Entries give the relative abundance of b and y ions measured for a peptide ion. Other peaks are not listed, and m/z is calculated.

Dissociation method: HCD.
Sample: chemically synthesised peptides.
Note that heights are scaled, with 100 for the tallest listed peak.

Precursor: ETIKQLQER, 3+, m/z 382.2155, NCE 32
175.1190 [100] [y1]
216.6137 [1] [y3++]
231.0975 [2] [b2]
304.1616 [81] [y2]
401.2325 [28] [y6++]
432.2201 [97] [y3]
457.7745 [2] [y7++]
545.3042 [61] [y4]
673.3628 [64] [y5]

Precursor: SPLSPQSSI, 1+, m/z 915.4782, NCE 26
185.0921 [1] [b2]
298.1761 [3] [b3]
385.2082 [9] [b4]
434.2245 [1] [y4]
482.2609 [2] [b5]
531.2773 [100] [y5]
610.3195 [11] [b6]
618.3093 [24] [y6]
697.3515 [10] [b7]
731.3934 [2] [y7]
784.3835 [9] [b8]
828.4462 [3] [y8]

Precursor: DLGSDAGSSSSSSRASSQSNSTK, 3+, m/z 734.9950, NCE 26
229.1183 [23] [b2]
286.1397 [10] [b3]
373.1718 [7] [b4]
488.1987 [5] [b5]
559.2358 [7] [b6]
576.7838 [1] [y11++]
616.2573 [2] [b7]
620.2998 [2] [y12++]
663.8159 [5] [y13++]
703.2893 [1] [b8]
707.3318 [9] [y14++]
750.8479 [11] [y15++]
751.3581 [9] [y7]
794.3639 [13] [y16++]
822.8746 [67] [y17++]
838.3901 [2] [y8]
858.3932 [36] [y18++]
915.9066 [35] [y19++]
959.4227 [21] [y20++]
987.9334 [100] [y21++]

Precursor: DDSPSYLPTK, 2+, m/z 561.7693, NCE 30
147.1128 [10] [y1]
231.0612 [3] [b2]
248.1605 [7] [y2]
318.0932 [41] [b3]
345.2133 [78] [y3]
403.2263 [80] [y7++]
415.1460 [2] [b4]
458.2973 [19] [y4]
621.3607 [17] [y5]
665.2413 [3] [b6]
708.3926 [44] [y6]
778.3254 [4] [b7]
805.4454 [100] [y7]